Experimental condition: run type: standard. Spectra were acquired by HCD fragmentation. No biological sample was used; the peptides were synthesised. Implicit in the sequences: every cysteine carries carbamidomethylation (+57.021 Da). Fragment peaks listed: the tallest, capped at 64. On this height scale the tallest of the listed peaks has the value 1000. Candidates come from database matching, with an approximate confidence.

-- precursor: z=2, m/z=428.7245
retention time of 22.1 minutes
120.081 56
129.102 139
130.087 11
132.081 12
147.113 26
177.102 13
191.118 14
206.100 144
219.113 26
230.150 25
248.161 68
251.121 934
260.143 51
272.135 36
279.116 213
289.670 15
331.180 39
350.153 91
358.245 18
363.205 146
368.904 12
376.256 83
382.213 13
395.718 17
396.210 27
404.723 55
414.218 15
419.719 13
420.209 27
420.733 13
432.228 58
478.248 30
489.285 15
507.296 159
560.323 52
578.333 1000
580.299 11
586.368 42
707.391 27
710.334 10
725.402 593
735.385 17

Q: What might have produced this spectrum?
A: MFAMKTK, probability 0.99

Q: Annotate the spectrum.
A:
mz,ion
120.081,imm. F
129.102,y1-H2O
130.087,y1-NH3
147.113,y1
191.118,int FA-CO
219.113,int FA
230.150,y2-H2O
248.161,y2
251.121,a2
260.143,int MK
279.116,b2
289.670,y5^2
331.180,int AMK
350.153,b3
358.245,y3-H2O
363.205,y6^2
376.256,y3
419.719,parent-H2O^2
420.209,parent-NH3^2
432.228,int AMKT
478.248,int FAMK
489.285,y4-H2O
507.296,y4
560.323,y5-H2O
578.333,y5
707.391,y6-H2O
710.334,b6
725.402,y6

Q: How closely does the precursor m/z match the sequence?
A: Referenced to the computed m/z of 428.7246, the error is -0.3 ppm.

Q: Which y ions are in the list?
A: y1, y2, y3, y4, y5 and y6.